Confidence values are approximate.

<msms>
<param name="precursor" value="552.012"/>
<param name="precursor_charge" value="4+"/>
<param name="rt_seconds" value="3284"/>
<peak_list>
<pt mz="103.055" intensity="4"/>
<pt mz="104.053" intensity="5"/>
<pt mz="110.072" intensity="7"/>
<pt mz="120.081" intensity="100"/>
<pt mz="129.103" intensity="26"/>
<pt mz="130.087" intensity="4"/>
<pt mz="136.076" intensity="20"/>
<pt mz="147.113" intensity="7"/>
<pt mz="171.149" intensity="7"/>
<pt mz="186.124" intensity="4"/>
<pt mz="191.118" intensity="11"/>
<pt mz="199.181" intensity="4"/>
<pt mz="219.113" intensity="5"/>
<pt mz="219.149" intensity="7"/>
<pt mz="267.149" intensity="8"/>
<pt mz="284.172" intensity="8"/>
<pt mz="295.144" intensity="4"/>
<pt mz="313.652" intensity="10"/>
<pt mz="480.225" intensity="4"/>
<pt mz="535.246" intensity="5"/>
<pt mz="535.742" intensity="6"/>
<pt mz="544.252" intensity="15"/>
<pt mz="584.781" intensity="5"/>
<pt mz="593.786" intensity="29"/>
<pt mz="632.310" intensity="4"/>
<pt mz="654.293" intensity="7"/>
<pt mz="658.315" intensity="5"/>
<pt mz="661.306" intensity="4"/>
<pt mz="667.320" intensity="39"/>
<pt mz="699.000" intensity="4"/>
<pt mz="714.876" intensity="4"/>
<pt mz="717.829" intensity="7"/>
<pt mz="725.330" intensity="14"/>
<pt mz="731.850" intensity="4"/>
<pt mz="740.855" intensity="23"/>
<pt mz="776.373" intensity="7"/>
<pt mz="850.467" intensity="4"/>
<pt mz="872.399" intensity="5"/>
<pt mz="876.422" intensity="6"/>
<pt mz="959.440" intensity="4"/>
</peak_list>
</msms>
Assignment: GKMSSYAFFVQTC[Carbamidomethyl]REEHK - moderate; or GKM[Oxidation]SAYAFFVQTC[Carbamidomethyl]REEHK - very low
Different peptides fit this precursor.
Measured neutral mass: 2204.019 Da
Peak identities under the best match:
M immonium: 104.053
H immonium: 110.072
F immonium: 120.081
y1-H2O: 129.103
y1-NH3: 130.087
Y immonium: 136.076
y1: 147.113
b2: 186.124
internal AF-CO: 191.118
internal AF: 219.113
internal FF-CO: 267.149
y2: 284.172
internal FF: 295.144
y7^2+: 480.225
y8-H2O^2+: 535.246
y8-NH3^2+: 535.742
y8^2+: 544.252
y9-H2O^2+: 584.781
y9^2+: 593.786
b6: 654.293
y10-H2O^2+: 658.315
y10^2+: 667.320
b7: 725.330
y11-H2O^2+: 731.850
y11^2+: 740.855
y12^2+: 776.373
b8: 872.399
y7: 959.440

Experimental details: Origin (species): Homo sapiens. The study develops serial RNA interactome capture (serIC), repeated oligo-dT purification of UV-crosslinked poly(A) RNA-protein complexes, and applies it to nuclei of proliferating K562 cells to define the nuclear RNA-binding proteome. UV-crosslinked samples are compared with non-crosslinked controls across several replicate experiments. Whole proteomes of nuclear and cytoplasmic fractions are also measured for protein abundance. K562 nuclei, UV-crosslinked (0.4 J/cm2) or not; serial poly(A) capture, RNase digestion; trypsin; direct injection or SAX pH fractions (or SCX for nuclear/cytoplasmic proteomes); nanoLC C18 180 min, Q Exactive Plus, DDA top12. Experimental condition: strain: K562; material: cytoplasmic fraction; extract: total protein; method: nanoLC-MS/MS Q Exactive Plus, data-dependent; fraction: unfractionated. The proteins were cleaved with trypsin. Ions fragmented via HCD.